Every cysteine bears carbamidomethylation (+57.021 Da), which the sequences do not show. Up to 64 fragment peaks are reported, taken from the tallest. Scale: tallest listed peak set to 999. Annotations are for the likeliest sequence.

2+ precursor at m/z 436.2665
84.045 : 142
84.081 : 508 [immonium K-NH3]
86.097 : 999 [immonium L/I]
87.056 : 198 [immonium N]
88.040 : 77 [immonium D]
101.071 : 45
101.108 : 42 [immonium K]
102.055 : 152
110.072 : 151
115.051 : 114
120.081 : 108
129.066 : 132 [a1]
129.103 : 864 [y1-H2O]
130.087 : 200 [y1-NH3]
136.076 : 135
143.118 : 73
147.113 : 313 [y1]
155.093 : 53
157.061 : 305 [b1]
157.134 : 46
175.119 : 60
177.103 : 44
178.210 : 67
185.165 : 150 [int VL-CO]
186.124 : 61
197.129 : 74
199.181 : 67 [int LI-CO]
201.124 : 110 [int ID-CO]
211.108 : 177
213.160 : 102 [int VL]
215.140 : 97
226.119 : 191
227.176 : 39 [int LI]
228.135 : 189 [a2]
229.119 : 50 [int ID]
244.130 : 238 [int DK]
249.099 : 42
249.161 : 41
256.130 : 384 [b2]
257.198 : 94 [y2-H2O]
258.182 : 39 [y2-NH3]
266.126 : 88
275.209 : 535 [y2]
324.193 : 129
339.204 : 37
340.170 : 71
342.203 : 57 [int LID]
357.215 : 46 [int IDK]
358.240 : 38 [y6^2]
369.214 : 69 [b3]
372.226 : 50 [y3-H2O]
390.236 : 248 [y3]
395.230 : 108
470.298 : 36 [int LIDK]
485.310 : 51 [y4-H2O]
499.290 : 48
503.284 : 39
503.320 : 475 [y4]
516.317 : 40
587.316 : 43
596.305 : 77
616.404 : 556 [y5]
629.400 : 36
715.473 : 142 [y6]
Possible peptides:
1) [Acetyl]-NVLIDKK (confidence 0.99)
Chemical formula: C39H70N10O12; Error: +1.1 ppm; Matched intensity: 74%; Backbone bonds with an ion: 6 of 6; Order taken from the database: none

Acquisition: The origin of the sample is Borreliella burgdorferi.